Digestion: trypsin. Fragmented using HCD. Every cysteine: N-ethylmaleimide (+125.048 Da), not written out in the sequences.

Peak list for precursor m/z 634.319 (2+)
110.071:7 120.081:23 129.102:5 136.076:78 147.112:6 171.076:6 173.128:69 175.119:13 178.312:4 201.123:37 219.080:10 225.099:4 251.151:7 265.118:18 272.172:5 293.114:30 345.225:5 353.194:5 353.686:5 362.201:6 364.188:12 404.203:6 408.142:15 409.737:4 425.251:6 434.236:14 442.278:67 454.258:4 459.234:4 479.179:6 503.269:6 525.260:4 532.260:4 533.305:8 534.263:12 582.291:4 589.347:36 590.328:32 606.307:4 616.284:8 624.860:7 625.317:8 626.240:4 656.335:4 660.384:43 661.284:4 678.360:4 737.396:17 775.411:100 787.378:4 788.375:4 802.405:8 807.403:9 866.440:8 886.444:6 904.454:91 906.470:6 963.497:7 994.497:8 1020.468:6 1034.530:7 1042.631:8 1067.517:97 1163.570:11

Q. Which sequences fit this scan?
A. SLYEDAFPGLR, confident

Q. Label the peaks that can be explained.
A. 775.411 = y7; 1067.517 = y9; 904.454 = y8; 136.076 = Y immonium; 173.128 = a2; 442.278 = y4; 660.384 = y6; 201.123 = b2; 589.347 = y5; 293.114 = internal YE; 120.081 = F immonium; 265.118 = internal YE-CO; 408.142 = internal YED; 175.119 = y1; 364.188 = b3; 534.263 = y9²⁺; 1163.570 = y10-NH3; 625.317 = p-H2O²⁺; 886.444 = y8-H2O; 425.251 = y4-NH3; 479.179 = internal YEDA; 345.225 = y3; 582.291 = y10-NH3²⁺; 525.260 = y9-H2O²⁺; 661.284 = b6-H2O

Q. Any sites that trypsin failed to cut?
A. The peptide contains none.